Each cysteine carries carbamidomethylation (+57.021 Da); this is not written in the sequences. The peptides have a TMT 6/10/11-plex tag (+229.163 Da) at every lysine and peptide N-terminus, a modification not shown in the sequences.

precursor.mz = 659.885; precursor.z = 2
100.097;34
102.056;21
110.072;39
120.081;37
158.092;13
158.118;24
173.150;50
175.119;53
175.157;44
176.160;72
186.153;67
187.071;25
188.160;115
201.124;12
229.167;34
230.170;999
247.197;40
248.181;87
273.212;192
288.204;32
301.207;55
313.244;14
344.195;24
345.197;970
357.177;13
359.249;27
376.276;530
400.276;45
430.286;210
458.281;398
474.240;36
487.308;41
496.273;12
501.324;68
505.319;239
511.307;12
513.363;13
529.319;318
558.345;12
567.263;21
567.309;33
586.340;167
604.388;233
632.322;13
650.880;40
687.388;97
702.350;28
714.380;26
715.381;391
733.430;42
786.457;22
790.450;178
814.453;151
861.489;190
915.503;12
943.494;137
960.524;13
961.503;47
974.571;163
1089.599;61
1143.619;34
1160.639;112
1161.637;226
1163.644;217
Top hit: DLAGEVEK - 99%
PTMs: only the fixed ones | Chemical formula: C52[13C]8H101N11[15N]2O19 | Calculated mass: 1317.7546 Da | Intensity explained: 74% | Cleavages seen: 7 of 7 | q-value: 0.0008 | Organism: Mus musculus | Neutral mass: 1317.755 Da | Order not fixed by the main ion series: none
Peak labels:
- cleaved tag, 230.170
- b1, 345.197
- y1, 376.276
- b2, 458.281
- b5, 715.381
- b3, 529.319
- y2, 505.319
- y3, 604.388
- a2, 430.286
- y6, 861.489
- y5, 790.450
- b4, 586.340
- y7, 974.571
- b6, 814.453
- b7, 943.494
- a5, 687.388
- a3, 501.324
- y4, 733.430
- y2-18, 487.308
- p-18^2, 650.880
- y1-17, 359.249
- int. GE, 187.071
- a6, 786.457
- imm. E, 102.056
- int. AGEV, 357.177
- b3-18, 511.307
- a4, 558.345
- a7, 915.503

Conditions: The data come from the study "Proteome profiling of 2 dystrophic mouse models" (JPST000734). Sample from Mus musculus. The sample: strain: C57BL/6 background; material: tibialis anterior muscle; health: mixed: healthy and Duchenne muscular dystrophy models; time: 80 weeks of age; multiplexed genotypes: wild type, mdx, mdx52 (3 mice each); fraction: IEF fraction 25. The protease used was trypsin. Fragment spectra were generated by HCD and measured on Q Exactive.